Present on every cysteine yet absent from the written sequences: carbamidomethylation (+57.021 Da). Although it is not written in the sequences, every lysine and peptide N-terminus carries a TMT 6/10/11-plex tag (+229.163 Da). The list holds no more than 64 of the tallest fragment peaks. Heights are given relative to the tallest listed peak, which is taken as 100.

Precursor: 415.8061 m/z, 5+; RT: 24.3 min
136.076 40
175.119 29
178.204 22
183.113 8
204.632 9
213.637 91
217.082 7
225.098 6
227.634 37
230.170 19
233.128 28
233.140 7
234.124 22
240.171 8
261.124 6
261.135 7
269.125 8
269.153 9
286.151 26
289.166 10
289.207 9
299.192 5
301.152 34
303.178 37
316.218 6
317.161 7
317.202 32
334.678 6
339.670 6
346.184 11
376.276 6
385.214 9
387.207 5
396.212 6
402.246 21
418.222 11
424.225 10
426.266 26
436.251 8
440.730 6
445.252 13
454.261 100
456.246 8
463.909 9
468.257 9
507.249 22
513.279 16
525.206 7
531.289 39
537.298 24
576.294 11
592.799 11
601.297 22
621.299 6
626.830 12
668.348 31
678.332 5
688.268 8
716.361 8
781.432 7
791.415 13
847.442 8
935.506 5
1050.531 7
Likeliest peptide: SHM(ox)PYTNAM(ox)IHEVQR [almost certain]
Mods: oxidation on M3 and oxidation on M9
Elemental formula: C85[13C]4H140N25[15N]O27S2
Calculated monoisotopic mass: 2073.9927 Da
Precursor error: +0.7 ppm
Explained intensity: 57%
Bonds covered: 9 of 14
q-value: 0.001
Protein: Cytochrome P450 2C54 (Cyp2c54, Q6XVG2)
Protein positions: 343-357
Annotation: 136.076 (Y immonium), 175.119 (y1), 227.634 (b2²⁺), 230.170 (cleaved tag), 233.128 (int(PY-CO)), 261.124 (int(PY)), 286.151 (y2-NH3), 289.207 (a1), 301.152 (b3²⁺), 303.178 (y2), 317.202 (b1), 334.678 (y5²⁺), 402.246 (y3), 426.266 (a2), 436.251 (b2-H2O), 454.261 (b2), 513.279 (y4-H2O), 531.289 (y4), 537.298 (b3-CH4SO), 601.297 (b3), 668.348 (y5), 781.432 (y6), 935.506 (y8-CH4SO)

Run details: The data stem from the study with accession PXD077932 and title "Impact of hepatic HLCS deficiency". Taxon: Mus musculus. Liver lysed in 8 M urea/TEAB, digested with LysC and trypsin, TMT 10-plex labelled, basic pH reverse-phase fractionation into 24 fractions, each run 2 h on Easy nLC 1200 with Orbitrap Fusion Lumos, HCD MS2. enzyme=trypsin. The fragmentation method was HCD, and the measurements were made on Orbitrap Fusion Lumos.